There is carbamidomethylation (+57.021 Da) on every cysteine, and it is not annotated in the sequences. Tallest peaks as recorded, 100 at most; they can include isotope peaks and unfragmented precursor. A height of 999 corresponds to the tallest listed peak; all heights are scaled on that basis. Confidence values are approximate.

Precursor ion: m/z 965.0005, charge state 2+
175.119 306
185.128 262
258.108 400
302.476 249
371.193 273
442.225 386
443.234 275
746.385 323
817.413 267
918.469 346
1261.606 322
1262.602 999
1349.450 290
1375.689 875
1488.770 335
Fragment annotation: 175.119 is y(1) +R; 746.385 is y(8); 817.413 is y(9) +A; 918.469 is y(10) +T; 1261.606 is y(13) +DEV; 258.108 is b(3) +ADA; 371.193 is b(4) +L; 442.225 is b(5) +A; 185.128 is internal-AL
Assignment: ADALALIDEVTAAAAEAASR (probable)
Modifications: none; Formula: C81H137N23O31; Calculated monoisotopic mass: 1927.9851 Da; Error: +0.7 ppm; Bonds covered: 8 of 19; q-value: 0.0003

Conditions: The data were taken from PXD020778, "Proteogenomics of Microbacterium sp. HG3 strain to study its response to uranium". Sample species: Microbacterium sp. Sample details: strain: HG3. Enzyme used for proteolysis: trypsin. Recorded on Q Exactive HF.